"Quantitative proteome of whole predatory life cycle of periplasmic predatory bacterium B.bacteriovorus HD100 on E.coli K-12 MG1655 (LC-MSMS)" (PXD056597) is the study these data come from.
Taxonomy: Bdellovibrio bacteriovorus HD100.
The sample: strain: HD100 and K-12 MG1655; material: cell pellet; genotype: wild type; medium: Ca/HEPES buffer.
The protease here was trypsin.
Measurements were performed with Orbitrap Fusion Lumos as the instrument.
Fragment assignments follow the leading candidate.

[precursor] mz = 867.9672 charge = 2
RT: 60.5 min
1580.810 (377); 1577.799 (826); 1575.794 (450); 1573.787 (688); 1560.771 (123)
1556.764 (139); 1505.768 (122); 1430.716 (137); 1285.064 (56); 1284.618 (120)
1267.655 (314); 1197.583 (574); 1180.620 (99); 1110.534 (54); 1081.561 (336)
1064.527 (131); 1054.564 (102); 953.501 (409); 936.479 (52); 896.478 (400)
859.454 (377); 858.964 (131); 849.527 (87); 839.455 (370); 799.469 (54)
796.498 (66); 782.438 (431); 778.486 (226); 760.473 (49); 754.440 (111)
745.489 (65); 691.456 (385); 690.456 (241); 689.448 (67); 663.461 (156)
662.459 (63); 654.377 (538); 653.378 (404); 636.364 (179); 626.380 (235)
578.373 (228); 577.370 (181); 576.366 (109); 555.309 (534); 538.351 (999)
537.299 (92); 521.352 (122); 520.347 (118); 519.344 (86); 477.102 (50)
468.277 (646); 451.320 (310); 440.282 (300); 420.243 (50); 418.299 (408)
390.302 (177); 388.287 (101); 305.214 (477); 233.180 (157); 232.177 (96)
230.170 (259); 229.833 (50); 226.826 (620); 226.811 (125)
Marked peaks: 451.320 y1 +K[+304.2071] | 538.351 y2 +S | 653.378 y3 +D | 839.455 y4 +W | 953.501 y5 +N | 1081.561 y6 +Q | 1180.620 y7 +V | 1267.655 y8 +S | 468.277 b1 +[+304.2071]-Y | 555.309 b2 +S | 654.377 b3 +V | 782.438 b4 +Q | 896.478 b5 +N | 1197.583 b7 +WD | 1284.618 b8 +S | 936.479 y5-NH3 | 1064.527 y6-NH3 | 537.299 b2-H2O | 636.364 b3-H2O | 440.282 a1 | 626.380 a3 | 754.440 a4 | 858.964 prec-H2O²⁺ | 859.454 prec-NH3²⁺ | 305.214 intact tag
Match: [+304.2071]-YSVQNWDSK[+304.2071]
Probability: 99%
PTMs: a TMTpro tag on the N-terminus and a TMTpro tag on K9
Molecular formula: C66[13C]14H121N15[15N]4O23
Precursor error: -2.0 ppm
Bond coverage: 8 of 8
Protein match: Uncharacterized protein (Bd2932, Q6MJ51)